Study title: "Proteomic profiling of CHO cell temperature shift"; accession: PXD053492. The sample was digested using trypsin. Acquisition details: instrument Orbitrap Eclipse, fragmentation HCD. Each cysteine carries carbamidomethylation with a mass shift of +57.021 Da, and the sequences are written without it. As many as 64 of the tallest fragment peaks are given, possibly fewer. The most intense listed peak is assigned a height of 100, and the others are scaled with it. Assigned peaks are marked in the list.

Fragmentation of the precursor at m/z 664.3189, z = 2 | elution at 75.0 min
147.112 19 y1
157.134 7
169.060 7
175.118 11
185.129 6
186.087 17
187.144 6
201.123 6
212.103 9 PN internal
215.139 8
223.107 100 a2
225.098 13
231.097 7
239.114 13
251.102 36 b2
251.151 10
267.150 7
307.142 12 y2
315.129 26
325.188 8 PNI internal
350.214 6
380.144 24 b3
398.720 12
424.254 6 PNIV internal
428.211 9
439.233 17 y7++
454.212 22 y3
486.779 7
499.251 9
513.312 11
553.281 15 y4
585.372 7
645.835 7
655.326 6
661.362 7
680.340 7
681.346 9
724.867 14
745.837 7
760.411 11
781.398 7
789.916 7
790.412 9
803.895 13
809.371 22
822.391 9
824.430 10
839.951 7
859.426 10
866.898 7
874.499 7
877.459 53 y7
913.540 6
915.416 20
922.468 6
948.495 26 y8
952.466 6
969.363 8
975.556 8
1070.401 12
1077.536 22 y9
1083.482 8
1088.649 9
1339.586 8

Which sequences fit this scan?
SYEAPNIVFCK
Probability: 99%

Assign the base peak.
The peak at m/z 223.107 belongs to a2, i.e. the first 2 residues (SY), charge 1+, minus CO.